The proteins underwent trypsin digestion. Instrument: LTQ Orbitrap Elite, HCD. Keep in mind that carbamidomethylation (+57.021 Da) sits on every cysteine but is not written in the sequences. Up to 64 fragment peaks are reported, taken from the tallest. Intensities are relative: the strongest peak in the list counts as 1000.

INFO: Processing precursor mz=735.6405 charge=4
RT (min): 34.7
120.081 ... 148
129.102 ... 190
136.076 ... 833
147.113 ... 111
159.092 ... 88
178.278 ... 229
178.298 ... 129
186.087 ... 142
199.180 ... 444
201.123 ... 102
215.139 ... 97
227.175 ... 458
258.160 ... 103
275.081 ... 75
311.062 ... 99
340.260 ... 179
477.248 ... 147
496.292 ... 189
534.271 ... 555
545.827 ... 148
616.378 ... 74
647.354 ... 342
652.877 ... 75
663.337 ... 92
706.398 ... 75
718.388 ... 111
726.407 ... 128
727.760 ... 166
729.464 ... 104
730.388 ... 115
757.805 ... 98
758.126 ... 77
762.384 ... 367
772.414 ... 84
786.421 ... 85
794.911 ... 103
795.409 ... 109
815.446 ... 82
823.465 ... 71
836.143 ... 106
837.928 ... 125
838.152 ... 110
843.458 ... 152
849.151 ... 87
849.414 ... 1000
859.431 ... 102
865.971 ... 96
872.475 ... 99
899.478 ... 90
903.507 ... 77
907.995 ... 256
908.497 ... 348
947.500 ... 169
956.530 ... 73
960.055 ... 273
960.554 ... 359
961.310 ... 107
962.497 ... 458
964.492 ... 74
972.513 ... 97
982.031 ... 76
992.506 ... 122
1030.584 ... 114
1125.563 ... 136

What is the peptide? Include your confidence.
LLLATMEALNGGKVFANAYLSDLGGCIK
Probability correct: 0.99

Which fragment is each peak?
120.081 → F immonium
129.102 → y1-H2O
136.076 → Y immonium
147.113 → y1
186.087 → int(AN)
199.180 → a2
201.123 → int(LS)
227.175 → b2
275.081 → int(GGC)
340.260 → b3
477.248 → y4
534.271 → y5
647.354 → y6
706.398 → b14^2
762.384 → y7
815.446 → b16^2
843.458 → b8
849.414 → y8
872.475 → b17^2
899.478 → b18-NH3^2
907.995 → b18^2
908.497 → b18^2 M+1
962.497 → y9
992.506 → y19^2
1125.563 → y10

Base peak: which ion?
At m/z 849.414 the ion is y8, which denotes the last 8 residues (SDLGGCIK), charge 1+.

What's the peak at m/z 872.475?
Ion b17^2 is the peak at m/z 872.475: the first 17 residues (LLLATMEALNGGKVFAN), charge 2+.

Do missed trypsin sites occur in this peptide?
It contains 1, located after K13.